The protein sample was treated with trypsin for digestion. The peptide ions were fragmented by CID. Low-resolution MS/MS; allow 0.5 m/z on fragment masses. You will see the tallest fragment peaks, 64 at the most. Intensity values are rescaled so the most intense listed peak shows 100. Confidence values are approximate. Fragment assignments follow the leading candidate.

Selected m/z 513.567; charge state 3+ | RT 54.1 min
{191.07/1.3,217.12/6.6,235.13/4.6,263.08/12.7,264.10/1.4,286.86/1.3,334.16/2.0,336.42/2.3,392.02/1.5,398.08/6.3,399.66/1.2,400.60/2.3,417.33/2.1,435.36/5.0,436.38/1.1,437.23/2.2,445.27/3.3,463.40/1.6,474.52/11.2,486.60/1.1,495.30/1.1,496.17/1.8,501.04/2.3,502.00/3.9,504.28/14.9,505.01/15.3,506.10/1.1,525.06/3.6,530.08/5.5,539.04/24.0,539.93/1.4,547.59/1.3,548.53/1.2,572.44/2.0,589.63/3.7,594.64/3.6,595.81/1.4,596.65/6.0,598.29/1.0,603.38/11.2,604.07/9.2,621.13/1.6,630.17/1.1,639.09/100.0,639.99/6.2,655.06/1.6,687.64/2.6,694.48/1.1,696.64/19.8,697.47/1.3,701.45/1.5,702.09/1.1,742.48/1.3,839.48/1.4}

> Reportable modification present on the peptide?
None to report.

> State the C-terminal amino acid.
Arginine, i.e. R.

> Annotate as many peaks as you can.
572.44 -> y4 | 336.42 -> y5^2 | 400.60 -> y6^2 | 474.52 -> y7^2 | 539.04 -> y8^2 | 603.38 -> y9^2 | 639.09 -> y10^2 | 696.64 -> y11^2 | 263.08 -> b2 | 445.27 -> b4-H2O | 235.13 -> a2

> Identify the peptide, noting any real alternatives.
FDAEEFEVHPYR
Probability: 0.99
Competing matches: none

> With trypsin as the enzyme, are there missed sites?
None present.